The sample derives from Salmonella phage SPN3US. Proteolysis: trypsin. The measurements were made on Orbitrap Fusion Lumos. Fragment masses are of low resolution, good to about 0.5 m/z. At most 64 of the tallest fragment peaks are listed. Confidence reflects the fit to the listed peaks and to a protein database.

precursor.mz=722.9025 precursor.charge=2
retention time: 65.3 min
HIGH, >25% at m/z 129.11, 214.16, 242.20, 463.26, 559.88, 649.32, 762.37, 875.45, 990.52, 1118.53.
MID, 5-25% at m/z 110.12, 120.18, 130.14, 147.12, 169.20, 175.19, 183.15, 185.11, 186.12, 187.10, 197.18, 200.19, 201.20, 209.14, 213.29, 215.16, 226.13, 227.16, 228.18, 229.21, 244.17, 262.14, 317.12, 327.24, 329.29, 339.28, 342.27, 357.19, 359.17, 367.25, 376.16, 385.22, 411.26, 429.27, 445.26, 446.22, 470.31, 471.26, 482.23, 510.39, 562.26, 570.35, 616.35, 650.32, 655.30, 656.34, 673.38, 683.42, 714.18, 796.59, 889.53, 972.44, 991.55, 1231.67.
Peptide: VNLKDIISVSNDK (prob. 0.99)
Mods: none
Error: -2.0 ppm
Share of listed intensity explained: 70%
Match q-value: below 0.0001
Protein match: Uncharacterized protein (SPN3US_0056, G5DEE9)
Residues: 4-16
Organism: Salmonella phage
Neutral mass: 1443.790 Da
Residues the ladder does not order: none
What each peak is:
| m/z | ion |
|---|---|
| 214.16 | b2 |
| 990.52 | y9 |
| 129.11 | y1-H2O |
| 649.32 | y6 |
| 463.26 | y4 |
| 762.37 | y7 |
| 875.45 | y8 |
| 1118.53 | y10 |
| 559.88 | y10^2+ |
| 570.35 | b5 |
| 147.12 | y1 |
| 673.38 | y12^2+ |
| 262.14 | y2 |
| 197.18 | b2-NH3 |
| 376.16 | y3 |
| 327.24 | b3 |
| 714.18 | parent-H2O^2+ |
| 683.42 | b6 |
| 244.17 | y2-H2O |
| 562.26 | y5 |
| 616.35 | y11^2+ |
| 446.22 | y4-NH3 |
| 359.17 | y3-NH3 |
| 991.55 | y9 13C |
| 796.59 | b7 |
| 1231.67 | y11 |
| 342.27 | b6^2+ |
| 650.32 | y6 13C |
| 445.26 | y4-H2O |
| 429.27 | y8-H2O^2+ |
| 972.44 | y9-H2O |